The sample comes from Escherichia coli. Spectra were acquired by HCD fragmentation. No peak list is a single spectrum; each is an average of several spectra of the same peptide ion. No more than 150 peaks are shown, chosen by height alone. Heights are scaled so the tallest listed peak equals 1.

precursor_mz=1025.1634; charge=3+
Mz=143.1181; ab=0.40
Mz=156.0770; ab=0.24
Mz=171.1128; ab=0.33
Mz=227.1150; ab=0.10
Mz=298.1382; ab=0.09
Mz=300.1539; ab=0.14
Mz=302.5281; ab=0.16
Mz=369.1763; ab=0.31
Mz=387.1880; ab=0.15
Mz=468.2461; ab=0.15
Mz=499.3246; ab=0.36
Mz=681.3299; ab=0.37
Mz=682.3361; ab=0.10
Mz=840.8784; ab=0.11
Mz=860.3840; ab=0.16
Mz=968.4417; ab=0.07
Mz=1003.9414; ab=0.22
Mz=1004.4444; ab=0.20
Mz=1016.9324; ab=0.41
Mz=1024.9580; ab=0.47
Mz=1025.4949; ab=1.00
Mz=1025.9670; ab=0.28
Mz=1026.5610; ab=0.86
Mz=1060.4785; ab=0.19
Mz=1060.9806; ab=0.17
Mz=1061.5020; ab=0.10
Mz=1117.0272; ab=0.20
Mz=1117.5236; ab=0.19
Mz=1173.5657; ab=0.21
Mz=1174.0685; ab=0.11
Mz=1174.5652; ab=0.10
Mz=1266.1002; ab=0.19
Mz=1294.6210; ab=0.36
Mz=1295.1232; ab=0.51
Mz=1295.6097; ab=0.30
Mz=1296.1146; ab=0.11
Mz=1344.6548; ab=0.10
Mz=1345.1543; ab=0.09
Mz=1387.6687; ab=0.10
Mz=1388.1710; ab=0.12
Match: AVESVGGQLLITADHGNAEQMRDPATGQAH 0.90
Modifications: none
Monoisotopic mass: 3072.4683 Da
Backbone bonds with an ion: 14 of 29
Order not shown by the fragments: A1-V2, G7-Q8, T12-D14, H15-M21, R22-D23, P24-Q28
Fragment assignments:
a2	143.1181
y1	156.0770
b2	171.1128
y2	227.1150
b3	300.1539
b4-H2O	369.1763
b4	387.1880
b5-H2O	468.2461
y7	681.3299
y7 M+1	682.3361
y16^2	860.3840
y19^2	1003.9414
y19^2 M+1	1004.4444
y20^2	1060.4785
y20^2 M+1	1060.9806
b21^2	1061.5020
y21^2	1117.0272
y21^2 M+1	1117.5236
y22^2	1173.5657
y22^2 M+1	1174.0685
y22^2 M+2	1174.5652
y24^2	1266.1002
y25^2	1294.6210
y25^2 M+1	1295.1232
y25^2 M+2	1295.6097
y25^2 M+3	1296.1146
y27^2	1387.6687
y27^2 M+1	1388.1710